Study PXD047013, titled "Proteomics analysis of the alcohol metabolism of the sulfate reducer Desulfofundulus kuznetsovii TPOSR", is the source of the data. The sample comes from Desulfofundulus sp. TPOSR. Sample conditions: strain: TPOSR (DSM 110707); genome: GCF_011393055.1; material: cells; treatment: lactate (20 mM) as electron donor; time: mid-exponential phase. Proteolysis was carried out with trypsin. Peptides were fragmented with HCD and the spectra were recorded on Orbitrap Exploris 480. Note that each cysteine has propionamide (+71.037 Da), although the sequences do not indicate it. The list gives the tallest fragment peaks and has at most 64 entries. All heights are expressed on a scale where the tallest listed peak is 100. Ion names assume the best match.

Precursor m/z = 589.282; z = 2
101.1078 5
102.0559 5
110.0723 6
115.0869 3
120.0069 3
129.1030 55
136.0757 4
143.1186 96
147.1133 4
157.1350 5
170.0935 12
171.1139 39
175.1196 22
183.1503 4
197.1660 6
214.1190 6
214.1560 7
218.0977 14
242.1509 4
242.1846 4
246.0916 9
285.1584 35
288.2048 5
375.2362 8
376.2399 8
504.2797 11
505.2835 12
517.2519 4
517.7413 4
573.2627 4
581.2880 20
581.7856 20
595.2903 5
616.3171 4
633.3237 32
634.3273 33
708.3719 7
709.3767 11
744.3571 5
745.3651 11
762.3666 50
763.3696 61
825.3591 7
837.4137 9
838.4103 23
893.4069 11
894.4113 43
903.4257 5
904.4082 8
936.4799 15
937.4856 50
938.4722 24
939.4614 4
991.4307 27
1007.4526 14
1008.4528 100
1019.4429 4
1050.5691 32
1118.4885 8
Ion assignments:
  143.1186 a2
  762.3666 y6
  171.1139 b2
  285.1584 b3
  633.3237 y5
  175.1196 y1
  1007.4526 y8
  504.2797 y4
  893.4069 y7
  375.2362 y3
  744.3571 y6-H2O
  102.0559 immonium E
  288.2048 y2
Rank 1: AVNMEEESLR
Confidence: 99%
Share of listed intensity explained: 32%
Backbone bonds with an ion: 8 of 9
Protein: Putative heme d1 biosynthesis radical SAM protein NirJ2 (SAMN02745219_03071, A0A1M6L7A9)
Observed mass: 1176.549 Da
Order not shown by the fragments: A1-V2
Another precursor seems to contribute: KLVEIQYER (2+, m/z 589.33): y4 595.2903, y5 708.3719, y6 837.4137, y7 936.4799